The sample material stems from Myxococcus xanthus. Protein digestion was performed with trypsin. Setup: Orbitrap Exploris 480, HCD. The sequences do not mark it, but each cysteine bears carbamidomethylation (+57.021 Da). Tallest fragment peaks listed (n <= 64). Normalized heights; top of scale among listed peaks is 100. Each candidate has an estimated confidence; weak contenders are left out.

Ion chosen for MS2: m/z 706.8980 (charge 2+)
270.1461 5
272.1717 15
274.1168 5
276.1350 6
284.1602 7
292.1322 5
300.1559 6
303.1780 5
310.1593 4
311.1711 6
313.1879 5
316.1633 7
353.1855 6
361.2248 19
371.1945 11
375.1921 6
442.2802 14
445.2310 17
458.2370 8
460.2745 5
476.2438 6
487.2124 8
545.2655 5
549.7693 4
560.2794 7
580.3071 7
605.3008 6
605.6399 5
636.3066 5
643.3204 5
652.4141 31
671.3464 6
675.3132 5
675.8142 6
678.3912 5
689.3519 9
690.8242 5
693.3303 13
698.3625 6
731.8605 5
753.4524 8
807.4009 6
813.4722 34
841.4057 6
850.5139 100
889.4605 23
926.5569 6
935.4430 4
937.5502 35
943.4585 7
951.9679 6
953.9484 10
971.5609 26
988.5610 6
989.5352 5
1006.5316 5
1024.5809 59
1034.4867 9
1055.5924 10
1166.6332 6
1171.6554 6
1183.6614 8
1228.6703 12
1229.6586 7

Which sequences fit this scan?
LAGFSSPTPLPVAR - firm

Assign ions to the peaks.
850.51 (y8+) | 1024.58 (y10+) | 937.55 (y9+) | 652.41 (y6+) | 442.28 (y4+) | 1228.67 (y12+) | 753.45 (y7+) | 458.24 (b5-H2O+) | 1171.66 (y11+) | 476.24 (b5+) | 276.14 (AGF internal) | 274.12 (GFS-H2O internal) | 292.13 (GFS internal) | 460.27 (y9-H2O++) | 545.27 (b6-H2O+)

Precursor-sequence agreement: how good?
Calc. m/z 706.8985, error -0.6 ppm.

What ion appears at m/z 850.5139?
m/z 850.5139 is due to y8+, that is, the last 8 residues (PTPLPVAR), charge 1+.

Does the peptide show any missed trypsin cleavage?
The peptide contains none.